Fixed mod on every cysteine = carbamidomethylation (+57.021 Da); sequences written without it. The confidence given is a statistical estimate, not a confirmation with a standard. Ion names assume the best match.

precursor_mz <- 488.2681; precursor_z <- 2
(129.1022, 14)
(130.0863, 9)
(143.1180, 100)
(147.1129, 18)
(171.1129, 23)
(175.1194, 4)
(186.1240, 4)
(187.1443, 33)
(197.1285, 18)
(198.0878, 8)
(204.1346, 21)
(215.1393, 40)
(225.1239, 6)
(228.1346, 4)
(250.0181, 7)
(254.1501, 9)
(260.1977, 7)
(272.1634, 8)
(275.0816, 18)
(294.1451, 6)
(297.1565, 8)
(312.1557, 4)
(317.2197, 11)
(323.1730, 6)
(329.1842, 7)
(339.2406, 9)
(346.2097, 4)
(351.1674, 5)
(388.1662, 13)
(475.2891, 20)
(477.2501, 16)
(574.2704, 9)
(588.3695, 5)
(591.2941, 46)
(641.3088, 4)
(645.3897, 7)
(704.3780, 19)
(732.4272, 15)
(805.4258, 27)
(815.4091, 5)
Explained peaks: 143.1180 a(2), 591.2941 y(5), 215.1393 internal-LT, 187.1443 internal-LT-CO, 805.4258 y(7), 171.1129 b(2), 204.1346 y(2), 704.3780 y(6), 147.1129 y(1), 197.1285 internal-LT-H2O, 275.0816 internal-NC, 477.2501 y(4), 129.1022 y(1)-H2O, 388.1662 internal-LNC, 317.2197 y(3), 254.1501 b(3)-H2O, 130.0863 y(1)-NH3, 574.2704 y(5)-NH3, 272.1634 b(3), 329.1842 internal-TLN, 228.1346 internal-LN, 186.1240 y(2)-H2O, 641.3088 b(6)-H2O
Ranking:
#1 GLTLNCLGK, probability 99%
Modifications: only the fixed ones
Monoisotopic mass: 974.5219 Da
Error: -0.3 ppm
Intensity explained: 79%
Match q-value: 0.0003
Order not fixed by the main ion series: G1-L2

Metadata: Sample: Homo sapiens. Sample conditions: strain: OSU-CLL; material: cells; treatment: alkyne-tagged analog 19; time: 2 h; extract: click-chemistry biotin azide streptavidin pull-down, tryptic digest. Enzyme: trypsin. Fragmentation by HCD; spectra measured on Orbitrap Fusion Lumos.